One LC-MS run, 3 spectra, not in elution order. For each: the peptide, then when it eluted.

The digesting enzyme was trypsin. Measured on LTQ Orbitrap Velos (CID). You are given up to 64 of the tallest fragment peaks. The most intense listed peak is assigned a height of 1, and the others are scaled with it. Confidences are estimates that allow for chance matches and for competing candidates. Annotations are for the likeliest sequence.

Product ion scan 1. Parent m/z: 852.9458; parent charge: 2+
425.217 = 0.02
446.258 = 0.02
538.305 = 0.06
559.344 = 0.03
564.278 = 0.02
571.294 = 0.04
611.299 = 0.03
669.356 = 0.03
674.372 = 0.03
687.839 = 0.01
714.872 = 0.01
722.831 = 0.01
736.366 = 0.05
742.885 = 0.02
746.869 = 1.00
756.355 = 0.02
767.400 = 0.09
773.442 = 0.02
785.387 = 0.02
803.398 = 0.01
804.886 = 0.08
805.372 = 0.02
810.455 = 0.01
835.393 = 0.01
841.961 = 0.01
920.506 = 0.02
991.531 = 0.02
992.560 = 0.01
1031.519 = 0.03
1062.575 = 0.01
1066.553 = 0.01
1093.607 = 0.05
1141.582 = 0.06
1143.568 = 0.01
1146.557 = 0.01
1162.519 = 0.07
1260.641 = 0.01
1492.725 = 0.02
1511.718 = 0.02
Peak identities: [(446.258, "y(4)"), (559.344, "y(5)"), (674.372, "y(6)"), (773.442, "y(7)"), (920.506, "y(8)"), (991.531, "y(9)"), (1062.575, "y(10)"), (1492.725, "y(14)"), (746.869, "y(14)++"), (803.398, "y(15)++"), (785.387, "b(8)"), (1031.519, "b(10)"), (1146.557, "b(11)"), (714.872, "y(14)-CH4SO++")]
Ranked matches:
1. VLPGM[+15.9949]Q[+0.9840]AAFVDIGLEK, probability 85%
2. VLP[+15.9949]GMQ[+0.9840]AAFVDIGLEK, probability 10%
Same sequence; the site is what is uncertain.
RT (min): 79.2

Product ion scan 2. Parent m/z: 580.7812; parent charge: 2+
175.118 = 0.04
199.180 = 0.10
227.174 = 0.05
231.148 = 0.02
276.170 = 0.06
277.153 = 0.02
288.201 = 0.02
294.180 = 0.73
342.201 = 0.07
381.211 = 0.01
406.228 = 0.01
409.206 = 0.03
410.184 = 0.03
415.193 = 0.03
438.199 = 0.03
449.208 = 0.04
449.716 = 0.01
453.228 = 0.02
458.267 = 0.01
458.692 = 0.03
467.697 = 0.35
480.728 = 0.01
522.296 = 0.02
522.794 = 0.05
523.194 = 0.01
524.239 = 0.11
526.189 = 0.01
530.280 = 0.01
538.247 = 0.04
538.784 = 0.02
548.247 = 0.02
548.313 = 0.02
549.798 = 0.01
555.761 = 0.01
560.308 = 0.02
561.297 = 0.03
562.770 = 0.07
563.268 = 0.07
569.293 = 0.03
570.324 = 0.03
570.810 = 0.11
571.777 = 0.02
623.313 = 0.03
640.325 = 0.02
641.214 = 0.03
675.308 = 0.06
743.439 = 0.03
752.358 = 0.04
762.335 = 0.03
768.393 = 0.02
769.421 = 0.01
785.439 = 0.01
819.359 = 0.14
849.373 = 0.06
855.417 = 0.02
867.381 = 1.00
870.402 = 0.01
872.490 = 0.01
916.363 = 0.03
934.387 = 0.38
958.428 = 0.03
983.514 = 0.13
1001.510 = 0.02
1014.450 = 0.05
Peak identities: [(294.180, "y(2)"), (409.206, "y(3)"), (538.247, "y(4)"), (675.308, "y(5)"), (762.335, "y(6)"), (819.359, "y(7)"), (410.184, "y(7)++"), (934.387, "y(8)"), (467.697, "y(8)++"), (524.239, "y(9)++"), (227.174, "b(2)"), (342.201, "b(3)"), (623.313, "b(6)"), (752.358, "b(7)"), (867.381, "b(8)"), (1014.450, "b(9)"), (276.170, "y(2)-H2O"), (277.153, "y(2)-NH3"), (458.692, "y(8)-H2O++"), (381.211, "b(4)-H2O"), (849.373, "b(8)-H2O"), (199.180, "a(2)"), (571.777, "precursor-H2O++")]
Ranked matches:
1. LLDGSHQ[+0.9840]DFK, probability 99%
RT (min): 43.3

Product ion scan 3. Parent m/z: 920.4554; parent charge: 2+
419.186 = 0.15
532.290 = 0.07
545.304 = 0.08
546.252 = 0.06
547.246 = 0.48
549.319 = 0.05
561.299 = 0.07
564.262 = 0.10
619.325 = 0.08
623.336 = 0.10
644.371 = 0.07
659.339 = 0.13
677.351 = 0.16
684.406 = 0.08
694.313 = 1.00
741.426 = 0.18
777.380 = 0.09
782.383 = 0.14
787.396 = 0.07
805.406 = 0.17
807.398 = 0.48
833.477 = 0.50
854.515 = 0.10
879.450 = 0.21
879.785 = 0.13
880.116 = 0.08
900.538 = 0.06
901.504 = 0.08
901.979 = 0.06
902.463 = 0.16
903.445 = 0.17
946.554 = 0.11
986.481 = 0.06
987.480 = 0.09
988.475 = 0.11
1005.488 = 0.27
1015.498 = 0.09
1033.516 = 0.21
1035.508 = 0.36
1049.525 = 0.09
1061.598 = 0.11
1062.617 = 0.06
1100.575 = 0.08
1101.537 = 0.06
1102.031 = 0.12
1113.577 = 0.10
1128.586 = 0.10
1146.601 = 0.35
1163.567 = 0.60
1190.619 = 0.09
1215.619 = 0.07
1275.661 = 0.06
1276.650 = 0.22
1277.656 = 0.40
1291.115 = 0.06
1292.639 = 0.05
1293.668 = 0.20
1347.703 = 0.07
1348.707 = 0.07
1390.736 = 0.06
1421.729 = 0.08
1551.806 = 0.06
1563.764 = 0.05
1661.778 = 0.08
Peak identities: [(419.186, "y(3)"), (547.246, "y(4)"), (694.313, "y(5)"), (807.398, "y(6)"), (1035.508, "y(8)"), (1163.567, "y(9)"), (1276.650, "y(10)"), (1563.764, "y(13)"), (782.383, "y(13)++"), (564.262, "b(5)"), (677.351, "b(6)"), (805.406, "b(7)"), (1033.516, "b(9)"), (1146.601, "b(10)"), (1293.668, "b(11)"), (1421.729, "b(12)"), (902.463, "y(7)-H2O"), (546.252, "b(5)-H2O"), (659.339, "b(6)-H2O"), (787.396, "b(7)-H2O"), (1015.498, "b(9)-H2O"), (1128.586, "b(10)-H2O"), (1275.661, "b(11)-H2O")]
Ranked matches:
1. YLTN[+0.9840]AIQDLLFQEDR, probability 98%
RT (min): 102.8